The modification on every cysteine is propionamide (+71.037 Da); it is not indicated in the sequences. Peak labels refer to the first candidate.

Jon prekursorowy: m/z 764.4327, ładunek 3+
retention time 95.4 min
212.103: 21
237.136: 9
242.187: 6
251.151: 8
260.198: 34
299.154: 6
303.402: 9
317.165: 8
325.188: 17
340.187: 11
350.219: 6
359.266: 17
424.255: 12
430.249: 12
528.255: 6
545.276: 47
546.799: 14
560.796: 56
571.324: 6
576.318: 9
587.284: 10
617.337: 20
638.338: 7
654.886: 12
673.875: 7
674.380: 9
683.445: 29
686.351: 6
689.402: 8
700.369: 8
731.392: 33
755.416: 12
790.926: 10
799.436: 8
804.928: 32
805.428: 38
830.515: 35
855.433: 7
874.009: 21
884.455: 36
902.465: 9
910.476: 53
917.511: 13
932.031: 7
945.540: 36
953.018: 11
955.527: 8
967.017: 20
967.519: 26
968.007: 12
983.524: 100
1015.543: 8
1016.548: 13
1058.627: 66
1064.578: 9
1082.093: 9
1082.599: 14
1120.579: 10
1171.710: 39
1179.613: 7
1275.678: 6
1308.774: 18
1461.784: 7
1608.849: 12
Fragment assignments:
* 260.198 = y2
* 359.266 = y3
* 683.445 = y6
* 830.515 = y7
* 945.540 = y8
* 1058.627 = y9
* 1171.710 = y10
* 1308.774 = y11
* 654.886 = y11²⁺
* 874.009 = y15²⁺
* 1082.093 = y19²⁺
* 317.165 = b3
* 430.249 = b4
* 545.276 = b5
* 755.416 = b7
* 884.455 = b8
* 983.524 = b9
* 1120.579 = b10
* 560.796 = b10²⁺
* 617.337 = b11²⁺
* 673.875 = b12²⁺
* 1461.784 = b13
* 731.392 = b13²⁺
* 1608.849 = b14
* 804.928 = b14²⁺
* 910.476 = b16²⁺
* 967.017 = b17²⁺
* 1016.548 = b18²⁺
* 242.187 = y2-H2O
* 299.154 = b3-H2O
* 528.255 = b5-NH3
* 1064.578 = b19-NH3²⁺
* 955.527 = a9
* 212.103 = int PN
* 237.136 = int VH
* 251.151 = int HL
* 325.188 = int PNI
* 340.187 = int PLE
* 350.219 = int VHL
* 424.255 = int PNIV
* 576.318 = int PLEVH
* 689.402 = int PLEVHL
* 674.380 = b12²⁺+i
* 805.428 = b14²⁺+i
* 967.519 = b17²⁺+i
* 1082.599 = y19²⁺+i
Leading candidate: KGMLDPLEVHLLDFPNIVIK - 99%
Modifications: none
Mass error: +0.2 ppm
Bonds covered: 15 of 19
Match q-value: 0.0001
Protein match: Pre-mRNA-processing-splicing factor 8 (PRPF8, Q6P2Q9)
Organism: Homo sapiens
Neutral mass: 2290.276 Da

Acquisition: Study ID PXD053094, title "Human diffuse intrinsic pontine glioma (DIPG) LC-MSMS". Material from Homo sapiens was analysed. Recorded for this sample: material: anti-Flag immunoprecipitate from whole-cell lysate; extract: Flag affinity pull-down, SDS-PAGE gel bands. Proteolysis was carried out with trypsin. For these measurements the instrument was Q Exactive HF and fragmentation was done by HCD.